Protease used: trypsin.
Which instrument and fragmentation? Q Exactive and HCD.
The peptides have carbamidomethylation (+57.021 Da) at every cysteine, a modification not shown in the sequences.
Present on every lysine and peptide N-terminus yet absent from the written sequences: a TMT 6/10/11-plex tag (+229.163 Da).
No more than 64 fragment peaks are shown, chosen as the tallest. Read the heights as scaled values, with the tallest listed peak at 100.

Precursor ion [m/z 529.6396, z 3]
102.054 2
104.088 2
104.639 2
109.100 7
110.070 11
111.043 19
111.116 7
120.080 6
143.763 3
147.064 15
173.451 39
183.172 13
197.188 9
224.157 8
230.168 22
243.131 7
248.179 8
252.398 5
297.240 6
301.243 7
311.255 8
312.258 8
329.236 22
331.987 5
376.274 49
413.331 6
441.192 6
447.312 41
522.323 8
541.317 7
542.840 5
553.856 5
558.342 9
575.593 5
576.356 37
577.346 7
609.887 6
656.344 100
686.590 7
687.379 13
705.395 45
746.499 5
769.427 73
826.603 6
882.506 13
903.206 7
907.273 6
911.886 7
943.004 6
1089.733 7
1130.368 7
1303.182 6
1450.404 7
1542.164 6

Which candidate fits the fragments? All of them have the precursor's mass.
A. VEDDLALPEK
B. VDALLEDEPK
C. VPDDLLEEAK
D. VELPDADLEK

Answer: C
Counting the matched b and y ions gives 2 for A, 2 for B, 10 for C and 2 for D.

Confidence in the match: 0.99
Peak identities:
imm. E 102.054
y(2)²⁺ 224.157
tag ion 230.168
internal LE 243.131
a(1) 301.243
b(1) 329.236
y(1) 376.274
y(2) 447.312
b(3) 541.317
y(3)-H2O 558.342
y(3) 576.356
b(4) 656.344
y(4)-H2O 687.379
y(4) 705.395
b(5) 769.427
b(6) 882.506